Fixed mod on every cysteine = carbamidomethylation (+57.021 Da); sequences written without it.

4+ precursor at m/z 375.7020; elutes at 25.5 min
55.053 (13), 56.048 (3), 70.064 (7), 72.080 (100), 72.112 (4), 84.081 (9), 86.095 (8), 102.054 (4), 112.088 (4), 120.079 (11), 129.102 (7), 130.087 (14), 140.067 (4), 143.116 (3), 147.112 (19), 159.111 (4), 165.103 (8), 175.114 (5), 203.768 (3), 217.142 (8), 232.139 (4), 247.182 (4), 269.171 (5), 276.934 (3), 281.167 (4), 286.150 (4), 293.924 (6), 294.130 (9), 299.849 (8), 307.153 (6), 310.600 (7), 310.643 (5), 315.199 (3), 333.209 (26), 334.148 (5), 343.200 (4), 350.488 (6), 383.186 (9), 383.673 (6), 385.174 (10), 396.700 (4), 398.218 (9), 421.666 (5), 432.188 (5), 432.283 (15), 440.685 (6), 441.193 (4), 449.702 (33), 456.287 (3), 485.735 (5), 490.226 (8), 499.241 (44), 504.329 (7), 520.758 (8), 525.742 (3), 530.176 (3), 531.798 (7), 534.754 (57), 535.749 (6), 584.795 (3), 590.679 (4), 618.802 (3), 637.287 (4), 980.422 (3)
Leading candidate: ERPDREDVAVSVK - 0.99
Chemical formula: C62H106N20O23 | Calculated mass: 1498.7740 Da | Intensity explained: 60% | Backbone bonds with an ion: 6 of 12 | Protein: FAD-dependent oxidoreductase (fixC, I3R5W1) | Location: 197-209 | Organism: Haloferax mediterranei | Stretches of unproven order: E1-R2, P3-D7, S11-V12
Fragment assignments: 72.08: Imm-V, 534.75: b9++, 499.24: b8++, 449.70: b7++, 333.21: y3+, 147.11: y1+, 432.28: y4+, 130.09: y1-NH3+, 84.08: Imm-K-NH3, 383.19: b6-H2O++, 490.23: b8-H2O++, 70.06: Imm-P, 129.10: y1-H2O+, 383.67: b6-NH3++, 286.15: b2+, 441.19: b7-NH3++, 102.05: a1+, 618.80: b11-H2O++, 315.20: y3-H2O+

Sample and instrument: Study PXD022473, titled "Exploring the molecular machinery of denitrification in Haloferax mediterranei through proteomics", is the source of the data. Source organism: Haloferax mediterranei ATCC 33500. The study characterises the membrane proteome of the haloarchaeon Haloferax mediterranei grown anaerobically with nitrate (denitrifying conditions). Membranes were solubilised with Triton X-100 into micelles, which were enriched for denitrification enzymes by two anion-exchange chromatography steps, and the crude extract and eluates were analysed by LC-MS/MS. The sample: strain: R-4 (ATCC 33500); material: membrane fraction (detergent micelles); genotype: wild type; treatment: anaerobic with 50 mM nitrate (denitrifying); time: 6 days anaerobic incubation; medium: 20% salt water with 0.5% yeast extract; extract: Triton X-100 solubilised membrane proteins; method: reversed-phase peptide LC, positive ESI QTOF, Auto MS/MS. The sample was digested using trypsin. Fragmented using CID.